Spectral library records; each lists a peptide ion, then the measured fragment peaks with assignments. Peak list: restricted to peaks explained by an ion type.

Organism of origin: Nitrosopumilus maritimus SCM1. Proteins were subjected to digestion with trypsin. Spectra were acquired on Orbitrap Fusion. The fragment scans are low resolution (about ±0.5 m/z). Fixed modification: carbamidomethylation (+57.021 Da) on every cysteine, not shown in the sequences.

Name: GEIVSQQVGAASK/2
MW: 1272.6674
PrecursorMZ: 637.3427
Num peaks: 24
129.1 9 y1-H2O
147.1 8 y1
159.1 11 a2
187.1 31 b2
216.2 7 y2-H2O
234.2 8 y2
272.2 14 a3
300.1 57 b3
305.2 11 y3
399.2 10 b4
433.3 26 y5
532.3 23 y6
642.4 7 y7-H2O
643.4 9 y7-NH3
660.3 9 y7
771.4 8 y8-NH3
788.4 11 y8
857.5 6 y9-H2O
858.5 7 y9-NH3
875.5 100 y9
876.5 45 y9 13C
974.5 43 y10
975.5 18 y10 13C
1069.6 6 y11-H2O
Assignment confidence: near certain, 99%

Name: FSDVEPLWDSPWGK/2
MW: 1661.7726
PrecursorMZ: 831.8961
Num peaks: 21
187.1 11 y2-NH3
207.1 10 a2
235.1 9 b2
332.1 17 b3-H2O
350.2 39 b3
351.2 8 b3 13C
390.2 22 y3
421.3 23 a4
449.2 9 b4
487.3 31 y4
488.4 10 y4 13C
543.3 11 y9²⁺
574.4 24 y5
689.3 23 y6
875.5 18 y7
876.5 10 y7 13C
1085.6 100 y9
1176.5 15 b10
1197.7 10 y10-NH3
1198.6 9 y10-NH3 13C
1214.6 22 y10
Assignment confidence: near certain, 99%